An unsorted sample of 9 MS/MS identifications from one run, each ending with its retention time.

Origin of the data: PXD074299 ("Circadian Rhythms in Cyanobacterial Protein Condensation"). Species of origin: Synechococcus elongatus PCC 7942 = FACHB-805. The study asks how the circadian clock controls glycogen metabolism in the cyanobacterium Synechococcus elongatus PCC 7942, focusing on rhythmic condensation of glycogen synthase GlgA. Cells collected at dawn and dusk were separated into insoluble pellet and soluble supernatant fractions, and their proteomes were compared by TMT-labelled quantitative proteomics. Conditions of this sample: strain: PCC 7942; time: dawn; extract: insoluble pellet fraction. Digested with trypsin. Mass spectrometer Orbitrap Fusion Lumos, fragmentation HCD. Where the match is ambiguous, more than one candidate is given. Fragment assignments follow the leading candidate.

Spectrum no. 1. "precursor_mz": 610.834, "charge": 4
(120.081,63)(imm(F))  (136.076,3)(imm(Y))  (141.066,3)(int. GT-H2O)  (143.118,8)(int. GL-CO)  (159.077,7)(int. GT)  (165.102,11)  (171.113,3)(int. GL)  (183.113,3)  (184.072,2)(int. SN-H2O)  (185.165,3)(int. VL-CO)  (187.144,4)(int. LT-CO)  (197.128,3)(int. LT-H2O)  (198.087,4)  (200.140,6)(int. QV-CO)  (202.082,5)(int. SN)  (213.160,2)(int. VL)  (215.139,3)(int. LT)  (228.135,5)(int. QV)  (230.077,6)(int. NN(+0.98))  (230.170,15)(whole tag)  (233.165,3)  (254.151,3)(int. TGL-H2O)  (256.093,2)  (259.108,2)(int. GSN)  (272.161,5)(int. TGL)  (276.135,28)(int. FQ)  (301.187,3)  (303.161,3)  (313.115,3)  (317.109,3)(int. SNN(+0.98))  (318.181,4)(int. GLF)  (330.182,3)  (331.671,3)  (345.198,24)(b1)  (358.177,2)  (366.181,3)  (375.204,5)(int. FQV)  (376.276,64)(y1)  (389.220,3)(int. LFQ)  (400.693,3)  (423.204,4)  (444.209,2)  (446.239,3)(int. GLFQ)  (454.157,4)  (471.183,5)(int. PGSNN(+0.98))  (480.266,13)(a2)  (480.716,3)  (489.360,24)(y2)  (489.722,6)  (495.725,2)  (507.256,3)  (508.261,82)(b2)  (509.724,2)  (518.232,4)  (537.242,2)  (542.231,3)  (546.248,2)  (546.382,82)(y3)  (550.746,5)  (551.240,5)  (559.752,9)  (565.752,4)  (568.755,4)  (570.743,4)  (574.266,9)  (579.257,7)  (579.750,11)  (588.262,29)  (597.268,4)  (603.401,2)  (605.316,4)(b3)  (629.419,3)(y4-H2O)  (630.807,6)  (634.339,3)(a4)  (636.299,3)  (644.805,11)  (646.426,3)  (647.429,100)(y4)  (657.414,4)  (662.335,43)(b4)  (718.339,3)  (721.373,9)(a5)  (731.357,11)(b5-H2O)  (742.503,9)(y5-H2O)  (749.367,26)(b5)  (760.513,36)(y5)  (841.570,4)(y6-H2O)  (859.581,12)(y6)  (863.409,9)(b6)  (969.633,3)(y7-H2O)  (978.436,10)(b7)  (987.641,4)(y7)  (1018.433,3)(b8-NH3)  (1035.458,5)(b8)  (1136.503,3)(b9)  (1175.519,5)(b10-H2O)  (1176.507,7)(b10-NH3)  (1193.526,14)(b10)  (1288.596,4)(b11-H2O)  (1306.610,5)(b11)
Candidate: (+229.16)-DYPGSNN(+0.98)GTGLFQVLTGLK(+229.16)
Probability correct: 98%
Alternatives: none in contention
Elution time: 95.3 minutes

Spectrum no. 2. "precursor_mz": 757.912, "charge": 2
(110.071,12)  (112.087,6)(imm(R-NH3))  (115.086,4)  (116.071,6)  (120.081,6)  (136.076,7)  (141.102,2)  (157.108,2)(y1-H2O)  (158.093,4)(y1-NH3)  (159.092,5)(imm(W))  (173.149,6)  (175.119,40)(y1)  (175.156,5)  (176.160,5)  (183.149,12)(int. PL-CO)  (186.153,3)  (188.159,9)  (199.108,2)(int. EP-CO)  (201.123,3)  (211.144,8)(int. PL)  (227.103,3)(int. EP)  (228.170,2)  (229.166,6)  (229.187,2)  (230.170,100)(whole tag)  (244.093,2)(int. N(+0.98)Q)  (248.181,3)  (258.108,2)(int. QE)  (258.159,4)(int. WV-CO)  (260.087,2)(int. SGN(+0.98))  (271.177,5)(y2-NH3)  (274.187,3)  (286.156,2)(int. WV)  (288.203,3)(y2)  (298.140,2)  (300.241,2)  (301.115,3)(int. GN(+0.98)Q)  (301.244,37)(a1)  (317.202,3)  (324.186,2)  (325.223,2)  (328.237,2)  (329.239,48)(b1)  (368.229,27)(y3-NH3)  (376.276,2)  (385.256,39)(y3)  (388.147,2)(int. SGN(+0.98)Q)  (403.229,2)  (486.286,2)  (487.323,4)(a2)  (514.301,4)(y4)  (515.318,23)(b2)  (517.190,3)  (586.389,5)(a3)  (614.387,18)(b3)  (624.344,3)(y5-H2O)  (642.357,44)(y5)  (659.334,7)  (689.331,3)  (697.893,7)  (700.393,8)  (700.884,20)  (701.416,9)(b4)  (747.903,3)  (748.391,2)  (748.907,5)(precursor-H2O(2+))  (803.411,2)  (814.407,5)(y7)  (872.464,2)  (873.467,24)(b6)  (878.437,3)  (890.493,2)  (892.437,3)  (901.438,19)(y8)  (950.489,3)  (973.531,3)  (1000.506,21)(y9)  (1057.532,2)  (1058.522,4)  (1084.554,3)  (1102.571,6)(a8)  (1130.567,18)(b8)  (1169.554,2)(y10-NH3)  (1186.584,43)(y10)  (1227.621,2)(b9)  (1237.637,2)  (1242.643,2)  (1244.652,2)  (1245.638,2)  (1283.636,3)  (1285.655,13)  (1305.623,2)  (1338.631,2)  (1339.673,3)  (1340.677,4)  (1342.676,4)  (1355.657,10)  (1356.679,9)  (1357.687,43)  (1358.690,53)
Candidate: (+229.16)-VWVSGN(+0.98)QEPLR
Probability correct: 99%
Alternatives: none in contention
Elution time: 70.0 minutes

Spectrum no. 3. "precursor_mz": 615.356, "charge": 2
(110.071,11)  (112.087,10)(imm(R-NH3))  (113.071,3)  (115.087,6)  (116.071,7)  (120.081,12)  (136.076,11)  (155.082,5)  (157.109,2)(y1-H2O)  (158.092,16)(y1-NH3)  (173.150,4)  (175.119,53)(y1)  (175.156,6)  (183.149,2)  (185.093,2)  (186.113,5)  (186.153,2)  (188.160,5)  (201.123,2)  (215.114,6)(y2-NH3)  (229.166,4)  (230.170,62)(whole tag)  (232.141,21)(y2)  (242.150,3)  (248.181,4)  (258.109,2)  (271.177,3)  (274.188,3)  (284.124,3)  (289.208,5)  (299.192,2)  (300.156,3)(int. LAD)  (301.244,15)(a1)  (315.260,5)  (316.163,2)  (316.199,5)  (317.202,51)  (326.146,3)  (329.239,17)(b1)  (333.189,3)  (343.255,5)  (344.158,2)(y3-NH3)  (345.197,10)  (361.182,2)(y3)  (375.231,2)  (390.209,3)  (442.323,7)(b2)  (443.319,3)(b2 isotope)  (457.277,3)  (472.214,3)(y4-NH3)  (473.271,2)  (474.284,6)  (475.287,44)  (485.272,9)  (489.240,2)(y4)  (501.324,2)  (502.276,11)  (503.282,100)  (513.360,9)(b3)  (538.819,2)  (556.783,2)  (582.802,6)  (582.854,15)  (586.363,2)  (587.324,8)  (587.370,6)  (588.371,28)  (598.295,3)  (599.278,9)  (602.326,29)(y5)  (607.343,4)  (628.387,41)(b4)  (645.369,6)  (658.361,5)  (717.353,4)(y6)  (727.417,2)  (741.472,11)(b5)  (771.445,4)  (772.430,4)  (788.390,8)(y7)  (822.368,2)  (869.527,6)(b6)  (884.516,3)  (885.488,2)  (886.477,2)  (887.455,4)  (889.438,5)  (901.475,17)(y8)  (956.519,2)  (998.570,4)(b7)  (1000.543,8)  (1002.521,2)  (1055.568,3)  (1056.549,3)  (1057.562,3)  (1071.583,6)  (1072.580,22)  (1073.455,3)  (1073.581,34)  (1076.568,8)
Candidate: (+229.16)-VLADIQQ(+0.98)GR
Probability correct: 99%
Alternatives: none in contention
Elution time: 68.2 minutes

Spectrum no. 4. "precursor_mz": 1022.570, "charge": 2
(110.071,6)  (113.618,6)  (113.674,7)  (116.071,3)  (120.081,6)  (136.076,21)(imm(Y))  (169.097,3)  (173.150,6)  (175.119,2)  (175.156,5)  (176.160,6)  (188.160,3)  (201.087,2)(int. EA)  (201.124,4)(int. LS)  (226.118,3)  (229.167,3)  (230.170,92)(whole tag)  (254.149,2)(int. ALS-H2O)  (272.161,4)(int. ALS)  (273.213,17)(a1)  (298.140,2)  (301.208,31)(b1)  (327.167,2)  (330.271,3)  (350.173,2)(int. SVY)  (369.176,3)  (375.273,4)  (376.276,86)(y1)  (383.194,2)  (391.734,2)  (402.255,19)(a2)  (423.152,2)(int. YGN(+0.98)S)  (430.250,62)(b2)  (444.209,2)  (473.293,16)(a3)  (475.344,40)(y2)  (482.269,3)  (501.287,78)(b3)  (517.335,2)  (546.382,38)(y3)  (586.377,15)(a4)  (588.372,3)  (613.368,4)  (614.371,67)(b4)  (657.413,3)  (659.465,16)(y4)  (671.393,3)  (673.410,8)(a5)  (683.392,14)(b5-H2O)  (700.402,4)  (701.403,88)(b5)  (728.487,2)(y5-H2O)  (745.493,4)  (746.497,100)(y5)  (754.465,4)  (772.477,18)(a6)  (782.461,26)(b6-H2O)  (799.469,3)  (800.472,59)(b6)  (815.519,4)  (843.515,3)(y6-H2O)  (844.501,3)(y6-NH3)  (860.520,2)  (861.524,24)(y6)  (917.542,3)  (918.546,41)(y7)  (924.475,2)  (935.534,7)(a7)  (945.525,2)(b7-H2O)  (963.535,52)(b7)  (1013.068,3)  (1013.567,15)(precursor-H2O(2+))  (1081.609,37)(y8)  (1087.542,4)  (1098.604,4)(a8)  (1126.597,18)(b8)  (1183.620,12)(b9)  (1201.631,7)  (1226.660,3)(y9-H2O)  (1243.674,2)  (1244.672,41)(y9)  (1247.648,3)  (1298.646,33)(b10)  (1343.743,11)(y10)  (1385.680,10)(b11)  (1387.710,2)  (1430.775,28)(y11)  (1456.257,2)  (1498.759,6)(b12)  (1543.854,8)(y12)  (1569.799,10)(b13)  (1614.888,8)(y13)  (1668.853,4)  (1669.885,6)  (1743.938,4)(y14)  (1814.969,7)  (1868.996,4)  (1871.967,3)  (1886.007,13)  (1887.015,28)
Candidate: (+229.16)-AEALSVYYGN(+0.98)SLAVK(+229.16)
Probability correct: 99%
Alternatives: none in contention
Elution time: 78.0 minutes

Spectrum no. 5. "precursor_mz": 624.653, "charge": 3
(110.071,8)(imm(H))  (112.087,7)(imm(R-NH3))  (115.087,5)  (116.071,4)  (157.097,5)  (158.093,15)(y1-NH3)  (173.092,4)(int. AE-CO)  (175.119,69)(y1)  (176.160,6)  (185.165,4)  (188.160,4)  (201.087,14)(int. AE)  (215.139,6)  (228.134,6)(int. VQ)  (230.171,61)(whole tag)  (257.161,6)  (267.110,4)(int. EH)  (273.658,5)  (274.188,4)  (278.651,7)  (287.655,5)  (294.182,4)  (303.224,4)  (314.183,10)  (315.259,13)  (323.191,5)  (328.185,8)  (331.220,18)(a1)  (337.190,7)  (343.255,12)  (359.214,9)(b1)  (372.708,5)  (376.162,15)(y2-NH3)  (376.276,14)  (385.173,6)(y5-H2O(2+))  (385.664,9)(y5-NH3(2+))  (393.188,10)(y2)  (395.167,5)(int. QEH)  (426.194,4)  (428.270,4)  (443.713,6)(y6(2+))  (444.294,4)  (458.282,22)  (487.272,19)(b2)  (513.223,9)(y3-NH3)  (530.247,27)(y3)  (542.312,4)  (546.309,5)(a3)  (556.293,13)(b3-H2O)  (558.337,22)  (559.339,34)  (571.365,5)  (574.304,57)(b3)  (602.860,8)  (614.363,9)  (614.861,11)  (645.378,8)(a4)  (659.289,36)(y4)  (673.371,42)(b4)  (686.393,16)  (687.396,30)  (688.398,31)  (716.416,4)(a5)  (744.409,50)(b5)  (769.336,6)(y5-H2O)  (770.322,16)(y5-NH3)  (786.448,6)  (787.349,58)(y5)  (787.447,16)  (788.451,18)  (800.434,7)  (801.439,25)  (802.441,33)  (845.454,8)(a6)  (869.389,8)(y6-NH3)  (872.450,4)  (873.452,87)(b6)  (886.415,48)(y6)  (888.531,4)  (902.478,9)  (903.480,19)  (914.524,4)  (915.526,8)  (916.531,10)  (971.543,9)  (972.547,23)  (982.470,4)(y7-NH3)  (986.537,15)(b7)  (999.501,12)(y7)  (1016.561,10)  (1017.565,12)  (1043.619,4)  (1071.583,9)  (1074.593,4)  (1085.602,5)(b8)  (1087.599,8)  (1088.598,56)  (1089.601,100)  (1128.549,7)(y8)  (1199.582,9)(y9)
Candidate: (+229.16)-EQSVAEIVQEHW(+31.99)R
Probability correct: 90%
Alternatives: none in contention
Elution time: 74.5 minutes

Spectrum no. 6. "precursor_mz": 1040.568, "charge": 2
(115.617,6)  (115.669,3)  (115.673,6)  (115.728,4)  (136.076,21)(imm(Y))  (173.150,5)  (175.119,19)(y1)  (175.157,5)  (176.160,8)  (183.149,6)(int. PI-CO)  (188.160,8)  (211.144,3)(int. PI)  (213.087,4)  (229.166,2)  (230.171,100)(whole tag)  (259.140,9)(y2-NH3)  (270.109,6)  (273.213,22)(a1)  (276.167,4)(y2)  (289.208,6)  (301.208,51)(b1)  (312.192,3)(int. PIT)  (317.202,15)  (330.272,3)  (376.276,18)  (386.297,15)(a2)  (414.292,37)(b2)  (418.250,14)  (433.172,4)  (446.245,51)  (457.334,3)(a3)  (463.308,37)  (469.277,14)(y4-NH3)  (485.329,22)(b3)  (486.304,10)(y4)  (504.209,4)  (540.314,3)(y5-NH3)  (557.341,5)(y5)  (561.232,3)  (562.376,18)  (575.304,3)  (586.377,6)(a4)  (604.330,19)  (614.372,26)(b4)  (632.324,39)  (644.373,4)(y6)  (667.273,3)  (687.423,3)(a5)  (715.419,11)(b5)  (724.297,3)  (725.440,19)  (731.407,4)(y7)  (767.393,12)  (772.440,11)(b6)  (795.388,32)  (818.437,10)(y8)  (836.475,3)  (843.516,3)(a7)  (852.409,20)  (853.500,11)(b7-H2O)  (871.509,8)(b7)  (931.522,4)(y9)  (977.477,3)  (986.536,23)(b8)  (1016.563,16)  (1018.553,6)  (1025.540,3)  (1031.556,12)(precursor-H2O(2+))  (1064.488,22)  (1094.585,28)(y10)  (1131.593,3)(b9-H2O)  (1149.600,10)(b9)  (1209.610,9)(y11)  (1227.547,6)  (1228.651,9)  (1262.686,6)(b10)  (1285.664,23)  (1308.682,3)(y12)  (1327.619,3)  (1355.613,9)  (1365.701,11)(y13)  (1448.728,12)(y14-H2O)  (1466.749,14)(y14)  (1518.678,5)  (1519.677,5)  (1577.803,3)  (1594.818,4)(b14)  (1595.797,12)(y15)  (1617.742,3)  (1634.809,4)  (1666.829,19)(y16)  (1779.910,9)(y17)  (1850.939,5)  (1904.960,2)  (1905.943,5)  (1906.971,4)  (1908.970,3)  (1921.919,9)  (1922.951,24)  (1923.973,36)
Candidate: (+229.16)-AIAETGVDYISSSAPITR
Probability correct: 90%
Alternatives: none in contention
Elution time: 74.0 minutes

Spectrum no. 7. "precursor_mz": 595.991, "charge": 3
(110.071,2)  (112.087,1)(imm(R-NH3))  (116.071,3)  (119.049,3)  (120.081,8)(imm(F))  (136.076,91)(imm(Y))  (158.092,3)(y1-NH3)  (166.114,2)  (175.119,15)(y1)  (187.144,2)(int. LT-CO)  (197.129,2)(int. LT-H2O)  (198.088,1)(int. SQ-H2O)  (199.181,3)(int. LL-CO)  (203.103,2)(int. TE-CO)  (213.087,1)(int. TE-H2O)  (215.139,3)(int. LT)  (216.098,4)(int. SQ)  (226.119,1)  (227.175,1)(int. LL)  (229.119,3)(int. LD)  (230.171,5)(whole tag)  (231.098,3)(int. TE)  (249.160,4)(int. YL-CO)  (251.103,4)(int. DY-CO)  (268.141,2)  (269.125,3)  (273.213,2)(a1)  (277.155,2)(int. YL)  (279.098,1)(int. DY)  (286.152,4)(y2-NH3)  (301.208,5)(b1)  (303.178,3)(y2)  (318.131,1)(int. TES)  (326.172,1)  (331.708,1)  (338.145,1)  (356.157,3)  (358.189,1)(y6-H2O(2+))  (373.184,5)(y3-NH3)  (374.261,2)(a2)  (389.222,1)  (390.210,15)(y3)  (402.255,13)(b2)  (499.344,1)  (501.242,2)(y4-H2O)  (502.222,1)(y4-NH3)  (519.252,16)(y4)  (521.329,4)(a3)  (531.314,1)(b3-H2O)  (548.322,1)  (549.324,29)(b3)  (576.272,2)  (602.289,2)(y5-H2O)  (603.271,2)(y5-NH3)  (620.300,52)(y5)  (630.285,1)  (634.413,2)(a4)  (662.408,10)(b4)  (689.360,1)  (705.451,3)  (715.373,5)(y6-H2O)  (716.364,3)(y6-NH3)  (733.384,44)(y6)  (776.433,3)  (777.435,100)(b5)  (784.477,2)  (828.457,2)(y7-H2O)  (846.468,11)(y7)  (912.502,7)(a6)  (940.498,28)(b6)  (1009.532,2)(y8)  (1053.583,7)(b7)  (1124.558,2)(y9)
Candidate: (+229.16)-ATFLDYLLTESQR
Probability correct: 99%
Alternatives: none in contention
Elution time: 95.7 minutes

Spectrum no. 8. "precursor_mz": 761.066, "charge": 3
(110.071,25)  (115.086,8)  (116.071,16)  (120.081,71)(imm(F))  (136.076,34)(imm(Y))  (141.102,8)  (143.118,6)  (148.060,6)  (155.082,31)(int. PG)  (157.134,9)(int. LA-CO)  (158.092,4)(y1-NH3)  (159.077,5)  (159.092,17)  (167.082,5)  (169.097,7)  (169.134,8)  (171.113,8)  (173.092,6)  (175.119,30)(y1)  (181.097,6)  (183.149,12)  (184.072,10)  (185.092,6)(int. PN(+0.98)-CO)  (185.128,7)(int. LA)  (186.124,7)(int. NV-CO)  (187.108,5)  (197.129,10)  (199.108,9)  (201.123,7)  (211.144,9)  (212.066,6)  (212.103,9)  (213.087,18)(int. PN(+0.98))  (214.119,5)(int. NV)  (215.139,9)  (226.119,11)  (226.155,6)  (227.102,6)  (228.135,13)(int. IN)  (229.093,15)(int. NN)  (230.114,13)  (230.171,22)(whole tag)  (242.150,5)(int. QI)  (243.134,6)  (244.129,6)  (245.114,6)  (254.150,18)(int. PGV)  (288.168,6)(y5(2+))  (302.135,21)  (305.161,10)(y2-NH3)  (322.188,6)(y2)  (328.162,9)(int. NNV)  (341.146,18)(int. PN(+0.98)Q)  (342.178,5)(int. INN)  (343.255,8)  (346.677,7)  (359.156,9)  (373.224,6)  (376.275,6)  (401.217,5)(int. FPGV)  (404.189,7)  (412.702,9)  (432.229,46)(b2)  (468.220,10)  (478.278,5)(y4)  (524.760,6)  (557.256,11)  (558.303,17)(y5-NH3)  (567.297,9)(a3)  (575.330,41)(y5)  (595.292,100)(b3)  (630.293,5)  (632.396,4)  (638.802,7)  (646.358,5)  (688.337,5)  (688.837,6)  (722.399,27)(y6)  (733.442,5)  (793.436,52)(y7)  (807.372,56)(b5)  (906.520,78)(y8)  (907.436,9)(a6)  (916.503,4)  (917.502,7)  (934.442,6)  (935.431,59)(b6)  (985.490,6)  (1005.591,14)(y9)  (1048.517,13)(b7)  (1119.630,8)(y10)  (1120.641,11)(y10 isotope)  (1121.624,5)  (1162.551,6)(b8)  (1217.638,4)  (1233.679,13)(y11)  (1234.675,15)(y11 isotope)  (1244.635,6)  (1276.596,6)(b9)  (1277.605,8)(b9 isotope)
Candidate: (+229.16)-SDYPN(+0.98)QINNVLAFPGVFR
Probability correct: 98%
Alternatives: none in contention
Elution time: 90.3 minutes

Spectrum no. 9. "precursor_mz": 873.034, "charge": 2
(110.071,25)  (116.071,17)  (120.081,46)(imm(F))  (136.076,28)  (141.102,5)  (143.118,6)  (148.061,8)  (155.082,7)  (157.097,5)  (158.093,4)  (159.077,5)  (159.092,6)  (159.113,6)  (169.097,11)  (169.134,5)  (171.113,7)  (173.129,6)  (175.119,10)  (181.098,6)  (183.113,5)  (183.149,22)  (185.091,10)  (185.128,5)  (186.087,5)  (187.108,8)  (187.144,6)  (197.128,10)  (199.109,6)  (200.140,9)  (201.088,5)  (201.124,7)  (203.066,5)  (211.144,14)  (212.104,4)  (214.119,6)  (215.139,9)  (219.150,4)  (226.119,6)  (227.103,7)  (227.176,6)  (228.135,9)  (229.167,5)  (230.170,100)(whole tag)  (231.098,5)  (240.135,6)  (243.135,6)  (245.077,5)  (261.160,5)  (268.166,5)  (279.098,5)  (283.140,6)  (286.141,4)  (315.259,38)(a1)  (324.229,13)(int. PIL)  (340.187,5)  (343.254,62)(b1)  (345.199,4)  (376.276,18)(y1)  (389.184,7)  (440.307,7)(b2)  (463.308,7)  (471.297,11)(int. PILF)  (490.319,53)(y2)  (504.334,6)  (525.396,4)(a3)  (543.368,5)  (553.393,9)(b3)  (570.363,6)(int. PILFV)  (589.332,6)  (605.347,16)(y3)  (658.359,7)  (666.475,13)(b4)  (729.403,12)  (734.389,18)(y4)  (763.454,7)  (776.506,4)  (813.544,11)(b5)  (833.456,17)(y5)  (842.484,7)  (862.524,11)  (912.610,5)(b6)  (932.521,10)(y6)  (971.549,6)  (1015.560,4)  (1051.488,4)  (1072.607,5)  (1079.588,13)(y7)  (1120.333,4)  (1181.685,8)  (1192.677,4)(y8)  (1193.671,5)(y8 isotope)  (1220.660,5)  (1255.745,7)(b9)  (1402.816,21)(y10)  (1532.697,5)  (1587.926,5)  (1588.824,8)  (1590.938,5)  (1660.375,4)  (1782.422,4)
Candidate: (+229.16)-LPILFVVEN(+0.98)NK(+229.16)
Probability correct: 99%
Alternatives: none in contention
Elution time: 93.9 minutes